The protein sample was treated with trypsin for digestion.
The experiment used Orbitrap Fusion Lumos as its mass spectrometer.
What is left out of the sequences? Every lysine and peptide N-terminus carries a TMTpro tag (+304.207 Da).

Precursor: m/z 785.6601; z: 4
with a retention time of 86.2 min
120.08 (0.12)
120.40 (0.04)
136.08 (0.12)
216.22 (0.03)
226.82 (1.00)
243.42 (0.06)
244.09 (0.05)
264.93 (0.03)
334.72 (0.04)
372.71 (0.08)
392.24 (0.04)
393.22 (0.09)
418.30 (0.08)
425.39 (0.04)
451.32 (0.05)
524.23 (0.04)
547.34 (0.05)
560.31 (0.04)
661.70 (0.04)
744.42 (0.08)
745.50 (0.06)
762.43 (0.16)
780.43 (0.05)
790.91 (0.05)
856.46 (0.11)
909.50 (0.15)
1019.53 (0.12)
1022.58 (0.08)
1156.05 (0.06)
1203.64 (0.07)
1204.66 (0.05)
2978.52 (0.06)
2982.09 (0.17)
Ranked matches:
1. IENTFLSEDQVDQLALYAPQATVNR | 0.90
Modified residues: only the fixed ones
Formula: C132[13C]7H220N34[15N]2O46
Precursor mass error: -1.4 ppm
Share of listed intensity explained: 38%
Bond coverage: 10 of 24
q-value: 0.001
Precursor neutral mass: 3138.611 Da
Marked peaks:
  120.08 immonium F
  136.08 immonium Y
  393.22 y7(2+)
  418.30 b1
  547.34 b2
  560.31 y5
  744.42 b4-18
  762.43 b4
  856.46 y8
  909.50 b5
  1019.53 y9
  1022.58 b6
  1203.64 y11